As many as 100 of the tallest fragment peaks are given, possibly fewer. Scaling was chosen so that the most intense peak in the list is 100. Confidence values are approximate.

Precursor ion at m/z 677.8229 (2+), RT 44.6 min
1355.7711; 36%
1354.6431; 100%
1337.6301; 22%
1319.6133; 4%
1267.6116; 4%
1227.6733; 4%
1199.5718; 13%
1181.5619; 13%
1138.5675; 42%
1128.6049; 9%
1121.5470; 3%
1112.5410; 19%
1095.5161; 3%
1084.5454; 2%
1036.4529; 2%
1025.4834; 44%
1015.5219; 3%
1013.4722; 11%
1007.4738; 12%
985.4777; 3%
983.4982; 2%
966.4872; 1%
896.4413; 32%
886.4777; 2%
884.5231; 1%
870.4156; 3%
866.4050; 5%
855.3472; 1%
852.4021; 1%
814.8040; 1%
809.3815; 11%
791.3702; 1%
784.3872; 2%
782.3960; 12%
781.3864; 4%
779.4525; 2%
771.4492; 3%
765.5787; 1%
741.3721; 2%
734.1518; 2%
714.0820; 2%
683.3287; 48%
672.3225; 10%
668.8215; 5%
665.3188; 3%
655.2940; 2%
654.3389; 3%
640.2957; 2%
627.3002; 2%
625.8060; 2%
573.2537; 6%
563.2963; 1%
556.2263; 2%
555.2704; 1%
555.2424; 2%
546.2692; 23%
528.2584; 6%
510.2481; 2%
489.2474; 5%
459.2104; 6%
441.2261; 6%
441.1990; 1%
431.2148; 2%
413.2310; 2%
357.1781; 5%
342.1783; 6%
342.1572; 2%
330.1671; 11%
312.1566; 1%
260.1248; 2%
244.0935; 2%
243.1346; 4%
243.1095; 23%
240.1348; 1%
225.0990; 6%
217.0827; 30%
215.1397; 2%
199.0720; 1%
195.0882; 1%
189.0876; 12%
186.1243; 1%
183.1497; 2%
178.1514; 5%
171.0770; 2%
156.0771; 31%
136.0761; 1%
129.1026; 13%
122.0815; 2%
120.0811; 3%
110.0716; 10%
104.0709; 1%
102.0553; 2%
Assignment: SEIENVHGFVSH - 0.99
Mods: none
Intensity explained: 80%
Cleavages seen: 11 of 11
From protein: Disks large homolog 1 (DLG1, Q12959)
Taxon: Homo sapiens
Neutral mass: 1353.631 Da
Residues the ladder does not order: none
Peak labels: 156.0771 y1, 243.1095 y2, 342.1783 y3, 489.2474 y4, 546.2692 y5, 683.3287 y6, 782.3960 y7, 896.4413 y8, 1025.4834 y9, 1138.5675 y10, 1267.6116 y11, 217.0827 b2, 330.1671 b3, 459.2104 b4, 573.2537 b5, 672.3225 b6, 809.3815 b7, 866.4050 b8, 1013.4722 b9, 1112.5410 b10, 1199.5718 b11, 225.0990 y2-H2O, 528.2584 y5-H2O, 665.3188 y6-H2O, 1007.4738 y9-H2O, 1121.5470 y10-NH3, 199.0720 b2-H2O, 312.1566 b3-H2O, 441.1990 b4-H2O, 555.2424 b5-H2O, 556.2263 b5-NH3, 655.2940 b6-NH3, 791.3702 b7-H2O, 1095.5161 b10-NH3, 1181.5619 b11-H2O, 189.0876 a2, 431.2148 a4, 781.3864 a7, 985.4777 a9, 1084.5454 a10, 668.8215 prec-H2O++, 1354.6431 prec, 195.0882 int(HG), 215.1397 int(EI-CO), 243.1346 int(EI), 244.0935 int(EN), 342.1572 int(HGF), 357.1781 int(IEN), 441.2261 int(VHGF), 102.0553 Imm-E, 110.0716 Imm-H, 120.0811 Imm-F

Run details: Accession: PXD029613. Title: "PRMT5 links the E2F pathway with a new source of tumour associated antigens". Sample: Homo sapiens. HLA class I complexes immunoprecipitated with W6/32 antibody, eluted with acetic acid, peptides separated on ProSwift RP-1S into two pooled fractions (even/odd), label-free, Orbitrap Fusion Lumos. The sample: strain: HCT116; material: colon cancer cells. No protease was added before measurement. The peptides were measured on Orbitrap Fusion Lumos.